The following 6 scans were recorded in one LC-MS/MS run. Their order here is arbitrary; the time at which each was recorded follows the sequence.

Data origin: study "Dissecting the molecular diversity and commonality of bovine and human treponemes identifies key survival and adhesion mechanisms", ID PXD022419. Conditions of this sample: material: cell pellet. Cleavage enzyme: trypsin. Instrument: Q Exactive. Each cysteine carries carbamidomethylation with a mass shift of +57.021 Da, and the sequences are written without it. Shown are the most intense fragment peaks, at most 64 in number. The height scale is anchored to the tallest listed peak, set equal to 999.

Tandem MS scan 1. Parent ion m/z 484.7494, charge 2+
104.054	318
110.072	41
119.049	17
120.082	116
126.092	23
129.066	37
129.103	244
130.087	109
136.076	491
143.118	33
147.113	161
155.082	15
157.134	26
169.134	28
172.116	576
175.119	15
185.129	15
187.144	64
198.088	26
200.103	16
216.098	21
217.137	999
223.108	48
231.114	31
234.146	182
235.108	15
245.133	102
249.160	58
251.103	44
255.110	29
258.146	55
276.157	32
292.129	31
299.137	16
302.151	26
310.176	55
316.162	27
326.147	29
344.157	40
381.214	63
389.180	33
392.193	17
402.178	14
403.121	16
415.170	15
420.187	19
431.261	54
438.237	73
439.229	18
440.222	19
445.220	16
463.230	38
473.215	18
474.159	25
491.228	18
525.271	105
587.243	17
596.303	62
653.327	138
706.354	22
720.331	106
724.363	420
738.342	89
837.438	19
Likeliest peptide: MIAGASGFSK [0.99]
Peak annotations:
104.054: imm. M
120.082: imm. F
129.066: int AG
129.103: y1-H2O
130.087: y1-NH3
147.113: y1
157.134: int IA-CO
185.129: int IA
198.088: int GAS-H2O
200.103: int AGA
216.098: int GAS
217.137: a2
234.146: y2
235.108: int FS
245.133: b2
292.129: int SGF
381.214: y3
438.237: y4
525.271: y5
596.303: y6
653.327: y7
706.354: y8-H2O
724.363: y8
RT: 32.4 min

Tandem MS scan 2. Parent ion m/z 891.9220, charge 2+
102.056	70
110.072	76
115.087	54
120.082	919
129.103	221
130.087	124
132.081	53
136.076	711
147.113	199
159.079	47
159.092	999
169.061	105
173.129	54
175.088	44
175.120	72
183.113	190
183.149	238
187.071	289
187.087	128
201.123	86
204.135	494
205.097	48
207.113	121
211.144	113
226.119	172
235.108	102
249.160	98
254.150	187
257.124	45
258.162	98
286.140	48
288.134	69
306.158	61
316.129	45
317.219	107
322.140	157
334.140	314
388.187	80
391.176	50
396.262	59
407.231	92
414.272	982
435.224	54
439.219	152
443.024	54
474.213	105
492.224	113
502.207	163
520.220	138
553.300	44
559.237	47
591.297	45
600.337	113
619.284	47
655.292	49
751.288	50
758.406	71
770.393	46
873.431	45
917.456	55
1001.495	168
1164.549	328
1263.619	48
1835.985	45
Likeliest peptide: EGFWVYGADASGEPIGK [0.99]
Peak annotations:
102.056: a1
120.082: imm. F
129.103: y1-H2O
130.087: y1-NH3
136.076: imm. Y
147.113: y1
159.079: a2
159.092: imm. W
169.061: b2-H2O
183.149: int PI-CO
187.071: b2
204.135: y2
205.097: int GF
211.144: int PI
316.129: b3-H2O
317.219: y3
334.140: b3
391.176: int GFW
396.262: y4-H2O
414.272: y4
492.224: a4
502.207: b4-H2O
520.220: b4
591.297: a5
600.337: y6
619.284: b5
758.406: y8
873.431: y9
1001.495: y11
1164.549: y12
1263.619: y13
RT: 61.2 min

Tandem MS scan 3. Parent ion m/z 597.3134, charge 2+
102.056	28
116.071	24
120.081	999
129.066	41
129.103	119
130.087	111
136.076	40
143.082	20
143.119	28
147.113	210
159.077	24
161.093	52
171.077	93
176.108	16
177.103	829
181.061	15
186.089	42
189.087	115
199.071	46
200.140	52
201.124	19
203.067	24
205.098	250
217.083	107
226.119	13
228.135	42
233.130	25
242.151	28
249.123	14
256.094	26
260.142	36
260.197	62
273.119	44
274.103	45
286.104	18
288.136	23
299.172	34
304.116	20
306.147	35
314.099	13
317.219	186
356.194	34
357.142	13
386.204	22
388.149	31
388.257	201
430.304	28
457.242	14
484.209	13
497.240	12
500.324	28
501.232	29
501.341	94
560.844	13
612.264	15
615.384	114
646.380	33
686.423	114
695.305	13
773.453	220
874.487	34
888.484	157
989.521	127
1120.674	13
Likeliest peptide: GFTDSANLAGIK [0.99]
Peak annotations:
120.081: imm. F
129.066: int AG
129.103: y1-H2O
130.087: y1-NH3
147.113: y1
159.077: int SA
177.103: a2
186.089: int AN
189.087: int TD-CO
199.071: int TD-H2O
200.140: int NL-CO
203.067: int DS
205.098: b2
217.083: int TD
228.135: int NL
242.151: int LAG
249.123: int FT
256.094: int DSA-H2O
260.197: y2
273.119: int SAN
274.103: int DSA
286.104: int TDS-H2O
288.136: b3-H2O
299.172: int ANL
304.116: int TDS
306.147: b3
317.219: y3
356.194: int NLAG
386.204: int SANL
388.149: int DSAN
388.257: y4
501.341: y5
615.384: y6
686.423: y7
773.453: y8
888.484: y9
989.521: y10
RT: 45.4 min

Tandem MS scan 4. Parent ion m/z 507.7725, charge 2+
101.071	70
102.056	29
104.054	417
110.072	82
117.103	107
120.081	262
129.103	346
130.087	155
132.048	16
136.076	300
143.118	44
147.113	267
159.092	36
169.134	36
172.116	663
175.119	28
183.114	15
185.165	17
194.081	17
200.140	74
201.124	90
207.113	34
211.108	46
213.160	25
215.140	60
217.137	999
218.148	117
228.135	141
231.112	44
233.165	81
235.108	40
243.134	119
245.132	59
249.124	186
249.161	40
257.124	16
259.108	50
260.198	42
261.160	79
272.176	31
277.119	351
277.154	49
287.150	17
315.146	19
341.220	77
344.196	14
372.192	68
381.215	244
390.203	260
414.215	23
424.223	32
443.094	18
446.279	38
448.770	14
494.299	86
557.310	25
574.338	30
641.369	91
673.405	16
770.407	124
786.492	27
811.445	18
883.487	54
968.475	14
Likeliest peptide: MIEFLYAK [0.99]
Peak annotations:
102.056: imm. E
104.054: imm. M
120.081: imm. F
129.103: y1-H2O
130.087: y1-NH3
136.076: imm. Y
147.113: y1
200.140: y2-H2O
201.124: y2-NH3
207.113: int YA-CO
215.140: int IE-CO
217.137: a2
218.148: y2
233.165: int FL-CO
235.108: int YA
243.134: int IE
245.132: b2
249.124: int EF-CO
249.161: int LY-CO
259.108: int EF-H2O
261.160: int FL
277.119: int EF
277.154: int LY
372.192: int IEF-H2O
381.215: y3
390.203: int IEF
424.223: int FLY
494.299: y4
641.369: y5
770.407: y6
883.487: y7
Likely interfering peptide: VQLVQWIK, 2+, precursor 507.31. Ions: b2 228.135, y2 260.198, b3 341.220, y3 446.279, y4 574.338, y5 673.405, y6 786.492
RT: 54.7 min

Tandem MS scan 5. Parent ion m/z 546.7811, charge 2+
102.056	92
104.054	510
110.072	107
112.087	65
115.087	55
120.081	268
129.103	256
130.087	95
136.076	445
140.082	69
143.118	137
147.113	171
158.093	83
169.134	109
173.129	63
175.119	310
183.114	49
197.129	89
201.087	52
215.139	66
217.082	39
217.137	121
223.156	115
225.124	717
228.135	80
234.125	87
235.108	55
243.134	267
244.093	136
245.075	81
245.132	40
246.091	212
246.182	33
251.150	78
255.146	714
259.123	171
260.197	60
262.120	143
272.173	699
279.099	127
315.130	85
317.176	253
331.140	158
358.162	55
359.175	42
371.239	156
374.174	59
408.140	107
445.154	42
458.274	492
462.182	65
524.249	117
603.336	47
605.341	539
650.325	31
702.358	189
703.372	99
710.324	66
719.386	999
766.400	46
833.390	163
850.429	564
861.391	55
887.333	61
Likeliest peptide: [Acetyl]-SIMNFSVPR [0.99]
Peak annotations:
102.056: a1
104.054: imm. M
112.087: imm. R-NH3
120.081: imm. F
158.093: y1-NH3
169.134: int VP-CO
175.119: y1
197.129: int VP
215.139: a2
217.137: int IM-CO
225.124: b2-H2O
234.125: int NF-CO
235.108: int FS
243.134: b2
245.132: int IM
246.091: int MN
255.146: y2-NH3
262.120: int NF
272.173: y2
359.175: int IMN
371.239: y3
374.174: b3
458.274: y4
605.341: y5
702.358: y6-NH3
719.386: y6
850.429: y7
RT: 68.3 min

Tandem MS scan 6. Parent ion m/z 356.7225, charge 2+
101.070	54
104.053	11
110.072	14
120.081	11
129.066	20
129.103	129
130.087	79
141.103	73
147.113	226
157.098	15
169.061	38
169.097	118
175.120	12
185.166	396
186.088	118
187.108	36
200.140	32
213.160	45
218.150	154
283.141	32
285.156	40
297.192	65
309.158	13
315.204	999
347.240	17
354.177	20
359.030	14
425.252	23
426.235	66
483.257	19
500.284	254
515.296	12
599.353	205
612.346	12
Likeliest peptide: IVGQPAK [0.99]
Peak annotations:
101.070: imm. Q
129.103: y1-H2O
130.087: y1-NH3
141.103: int PA-CO
147.113: y1
157.098: int VG
169.097: int PA
185.166: a2
186.088: int GQ
200.140: y2-H2O
213.160: b2
218.150: y2
283.141: int GQP
285.156: int VGQ
297.192: y3-H2O
315.204: y3
354.177: int GQPA
425.252: y4-H2O
426.235: y4-NH3
483.257: y5-NH3
500.284: y5
599.353: y6
RT: 16.2 min